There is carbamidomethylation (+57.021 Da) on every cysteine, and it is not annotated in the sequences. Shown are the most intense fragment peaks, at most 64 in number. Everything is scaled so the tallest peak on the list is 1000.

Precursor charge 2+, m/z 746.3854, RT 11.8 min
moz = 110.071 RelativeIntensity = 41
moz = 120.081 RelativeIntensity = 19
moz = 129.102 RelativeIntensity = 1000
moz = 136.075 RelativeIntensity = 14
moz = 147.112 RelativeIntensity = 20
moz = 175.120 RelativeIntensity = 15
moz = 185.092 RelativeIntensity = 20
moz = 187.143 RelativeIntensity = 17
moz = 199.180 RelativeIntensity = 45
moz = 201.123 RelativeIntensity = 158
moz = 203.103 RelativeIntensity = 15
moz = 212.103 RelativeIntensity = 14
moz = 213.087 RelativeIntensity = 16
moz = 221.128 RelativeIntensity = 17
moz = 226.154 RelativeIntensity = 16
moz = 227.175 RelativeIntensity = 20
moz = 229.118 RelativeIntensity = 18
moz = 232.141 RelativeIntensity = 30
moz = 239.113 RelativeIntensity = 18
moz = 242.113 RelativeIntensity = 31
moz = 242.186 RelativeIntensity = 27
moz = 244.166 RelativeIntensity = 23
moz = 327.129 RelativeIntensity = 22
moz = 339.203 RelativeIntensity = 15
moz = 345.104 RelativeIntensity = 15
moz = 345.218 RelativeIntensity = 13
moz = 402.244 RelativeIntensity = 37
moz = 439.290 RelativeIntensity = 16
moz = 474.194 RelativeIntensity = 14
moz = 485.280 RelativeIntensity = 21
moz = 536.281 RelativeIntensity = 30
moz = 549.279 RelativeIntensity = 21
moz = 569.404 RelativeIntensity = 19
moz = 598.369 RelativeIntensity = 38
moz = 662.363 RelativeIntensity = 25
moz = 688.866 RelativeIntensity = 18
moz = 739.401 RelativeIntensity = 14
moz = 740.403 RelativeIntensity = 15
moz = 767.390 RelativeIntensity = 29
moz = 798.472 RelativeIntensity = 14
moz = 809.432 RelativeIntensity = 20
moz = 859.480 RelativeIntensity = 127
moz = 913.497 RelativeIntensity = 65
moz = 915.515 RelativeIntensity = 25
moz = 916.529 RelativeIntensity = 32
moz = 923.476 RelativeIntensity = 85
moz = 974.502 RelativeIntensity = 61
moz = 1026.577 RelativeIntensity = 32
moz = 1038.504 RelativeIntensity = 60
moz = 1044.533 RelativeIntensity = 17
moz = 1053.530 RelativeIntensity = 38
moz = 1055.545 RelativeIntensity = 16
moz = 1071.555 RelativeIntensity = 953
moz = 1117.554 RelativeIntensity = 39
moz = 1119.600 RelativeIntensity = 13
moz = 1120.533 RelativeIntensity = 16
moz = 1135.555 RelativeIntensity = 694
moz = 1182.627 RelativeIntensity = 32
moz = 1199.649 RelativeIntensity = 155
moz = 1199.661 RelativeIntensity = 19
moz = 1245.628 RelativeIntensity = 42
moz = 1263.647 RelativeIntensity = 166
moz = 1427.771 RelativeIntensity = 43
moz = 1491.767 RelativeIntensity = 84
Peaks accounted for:
175.12 y1 +R
232.14 y2 +G
402.24 y4 +GI
549.28 y5 +M[Oxidation]
662.36 y6 +L
809.43 y7 +F
923.48 y8 +N
1038.50 y9 +D
1135.56 y10 +P
1263.65 y11 +K
688.87 y12^2 +I
229.12 b2 +DI
485.28 y5-CH4SO
598.37 y6-CH4SO
859.48 y8-CH4SO
974.50 y9-CH4SO
1071.56 y10-CH4SO
1117.55 y10-H2O
1199.65 y11-CH4SO
1245.63 y11-H2O
339.20 b3-H2O
201.12 a2
1491.77 parent
327.13 internal PDN
474.19 internal PDNF
120.08 immonium F
Peptide candidates:
#1 DIKPDNFLM[Oxidation]GIGR, firm, 99%
PTMs: oxidation on M9; Calculated mass: 1490.7551 Da; Precursor mass error: +0.7 ppm; Share of listed intensity explained: 61%; Backbone bonds with an ion: 11 of 12; Measured neutral mass: 1490.756 Da

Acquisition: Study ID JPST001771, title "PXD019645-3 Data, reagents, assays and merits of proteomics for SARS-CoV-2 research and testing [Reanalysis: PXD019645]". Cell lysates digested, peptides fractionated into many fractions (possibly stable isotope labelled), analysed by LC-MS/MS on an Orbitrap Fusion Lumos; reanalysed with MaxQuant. Cleavage enzyme: trypsin. Spectrometer: Orbitrap Fusion Lumos.